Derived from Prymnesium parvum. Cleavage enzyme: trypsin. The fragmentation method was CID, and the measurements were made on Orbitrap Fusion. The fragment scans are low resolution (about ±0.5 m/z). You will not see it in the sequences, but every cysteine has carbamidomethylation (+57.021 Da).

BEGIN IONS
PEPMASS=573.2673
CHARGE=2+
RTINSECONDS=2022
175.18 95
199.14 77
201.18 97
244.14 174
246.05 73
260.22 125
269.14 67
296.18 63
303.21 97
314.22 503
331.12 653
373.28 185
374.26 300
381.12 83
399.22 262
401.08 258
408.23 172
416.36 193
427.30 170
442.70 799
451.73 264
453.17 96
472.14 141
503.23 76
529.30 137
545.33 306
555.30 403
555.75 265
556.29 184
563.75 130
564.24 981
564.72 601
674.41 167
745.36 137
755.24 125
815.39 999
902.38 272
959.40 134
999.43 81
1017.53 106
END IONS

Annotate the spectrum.
m/z 175.18: y1
m/z 246.05: y2
m/z 374.26: y4
m/z 503.23: y5
m/z 815.39: y8
m/z 408.23: y8++
m/z 902.38: y9
m/z 451.73: y9++
m/z 959.40: y10
m/z 244.14: b2
m/z 331.12: b3
m/z 529.30: b5
m/z 399.22: y8-H2O++
m/z 442.70: y9-H2O++
m/z 755.24: b7-NH3
m/z 303.21: a3
m/z 564.24: precursor-H2O++

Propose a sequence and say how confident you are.
WGSPTNEGAAR
Probability: 99%

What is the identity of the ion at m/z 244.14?
The peak at m/z 244.14 is b2: the first 2 residues (WG), charge 1+.

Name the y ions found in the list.
y1, y2, y4, y5, y8, y9 and y10.

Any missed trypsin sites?
Zero.